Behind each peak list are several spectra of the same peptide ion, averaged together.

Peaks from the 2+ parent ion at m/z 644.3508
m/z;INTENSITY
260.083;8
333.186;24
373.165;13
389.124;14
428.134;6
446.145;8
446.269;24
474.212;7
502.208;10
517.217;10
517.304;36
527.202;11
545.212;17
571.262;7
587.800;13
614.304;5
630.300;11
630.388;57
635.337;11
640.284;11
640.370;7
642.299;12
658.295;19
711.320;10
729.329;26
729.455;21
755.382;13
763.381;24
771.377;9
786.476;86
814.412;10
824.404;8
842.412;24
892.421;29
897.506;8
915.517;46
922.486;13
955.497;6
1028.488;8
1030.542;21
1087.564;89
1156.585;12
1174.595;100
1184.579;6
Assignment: ISGDEGVLALWK (prob. 0.99)
Formula: C59H94N14O18
Bond coverage: 10 of 11
Residues the ladder does not order: W11-K12
Fragment assignments: y11 (1174.595) | y10 (1087.564) | y7 (786.476) | y5 (630.388) | y8 (915.517) | y4 (517.304) | b9 (842.412) | y3 (446.269) | y2 (333.186) | y9 (1030.542) | y6 (729.455) | b7 (658.295) | internal-SGDE (389.124) | b4 (373.165) | y11++ (587.800) | y11-H2O (1156.585) | b7-H2O (640.284) | precursor-H2O++ (635.337) | a7 (630.300) | b5 (502.208) | a9 (814.412) | b8 (771.377) | internal-SGD (260.083) | y8-H2O (897.506) | b9-H2O (824.404) | a5 (474.212) | b10 (955.497)

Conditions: Sample origin: Zea mays. Fragmentation technique: CID.